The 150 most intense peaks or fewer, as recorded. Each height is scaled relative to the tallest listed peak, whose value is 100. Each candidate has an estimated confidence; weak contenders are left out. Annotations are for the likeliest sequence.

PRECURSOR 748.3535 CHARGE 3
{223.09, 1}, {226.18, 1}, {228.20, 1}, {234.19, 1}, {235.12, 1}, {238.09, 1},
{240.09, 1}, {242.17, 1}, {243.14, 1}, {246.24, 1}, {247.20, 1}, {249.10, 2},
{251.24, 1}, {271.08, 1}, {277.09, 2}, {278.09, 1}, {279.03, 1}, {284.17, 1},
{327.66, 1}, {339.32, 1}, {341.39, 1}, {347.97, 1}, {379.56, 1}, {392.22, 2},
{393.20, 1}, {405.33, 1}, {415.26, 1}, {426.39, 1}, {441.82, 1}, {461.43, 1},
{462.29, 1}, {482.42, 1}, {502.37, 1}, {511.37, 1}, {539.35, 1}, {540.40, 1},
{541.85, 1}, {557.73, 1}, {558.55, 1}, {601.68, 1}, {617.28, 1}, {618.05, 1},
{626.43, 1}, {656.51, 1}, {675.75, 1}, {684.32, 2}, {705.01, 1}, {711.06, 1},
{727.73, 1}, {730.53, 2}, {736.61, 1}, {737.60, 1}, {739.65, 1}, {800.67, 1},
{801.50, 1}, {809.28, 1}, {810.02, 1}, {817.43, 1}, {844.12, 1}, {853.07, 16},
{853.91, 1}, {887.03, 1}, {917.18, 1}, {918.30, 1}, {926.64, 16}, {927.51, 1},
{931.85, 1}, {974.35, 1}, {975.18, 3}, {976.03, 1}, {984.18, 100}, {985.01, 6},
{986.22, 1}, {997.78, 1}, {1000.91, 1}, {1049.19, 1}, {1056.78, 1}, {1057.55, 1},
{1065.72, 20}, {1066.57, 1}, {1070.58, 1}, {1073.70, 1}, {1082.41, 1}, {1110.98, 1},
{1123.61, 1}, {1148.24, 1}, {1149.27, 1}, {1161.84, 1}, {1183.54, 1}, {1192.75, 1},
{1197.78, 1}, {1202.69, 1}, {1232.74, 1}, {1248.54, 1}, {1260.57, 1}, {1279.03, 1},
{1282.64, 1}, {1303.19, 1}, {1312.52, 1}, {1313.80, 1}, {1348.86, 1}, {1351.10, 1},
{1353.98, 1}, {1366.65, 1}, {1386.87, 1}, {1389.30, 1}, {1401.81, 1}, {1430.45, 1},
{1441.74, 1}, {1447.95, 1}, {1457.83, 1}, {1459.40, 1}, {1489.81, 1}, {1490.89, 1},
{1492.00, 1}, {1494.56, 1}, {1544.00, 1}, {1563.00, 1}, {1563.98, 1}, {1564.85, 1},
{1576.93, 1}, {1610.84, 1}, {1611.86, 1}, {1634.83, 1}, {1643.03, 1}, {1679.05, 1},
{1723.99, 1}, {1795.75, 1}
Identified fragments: 853.07 y14 2+ | 926.64 y15 2+ +F | 984.18 y16 2+ +D | 1065.72 y17 2+ +Y | 392.22 b3 +IYD | 975.18 y16-H2O 2+ | 249.10 a2 | 393.20 b3 M+1
Best match: IYDFSQYEDVTSQFDNK(+8)K(+8), probability 90%
Calculated mass: 2242.0401 Da
Backbone bonds with an ion: 4 of 17
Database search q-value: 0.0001
Protein match: Serine-aspartate repeat-containing protein E (sdrE, O86489)
Residues: 511-528
Taxon: Staphylococcus aureus

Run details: The biological source of the sample is Staphylococcus aureus subsp. aureus str. Newman. The study examines how a T-box riboswitch and RNase III/RNase J-mediated RNA decay control the methionine biosynthesis operon metICFE-mdh in Staphylococcus aureus. For proteomics, bacteria grown in chemically defined medium without methionine were given methionine and sampled over time, both for label-free protein quantification and for protein half-life determination by a SILAC-style heavy/light arginine and lysine medium switch. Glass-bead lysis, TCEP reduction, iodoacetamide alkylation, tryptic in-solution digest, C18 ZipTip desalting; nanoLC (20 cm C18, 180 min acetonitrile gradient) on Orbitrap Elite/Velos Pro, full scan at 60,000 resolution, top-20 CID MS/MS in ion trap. Sample details: strain: Newman; material: cells; medium: chemically defined medium without methionine; treatment: methionine addition after methionine deprivation; dose: 10 mM methionine. The digesting enzyme was trypsin. The fragment scans are low resolution (about ±0.5 m/z).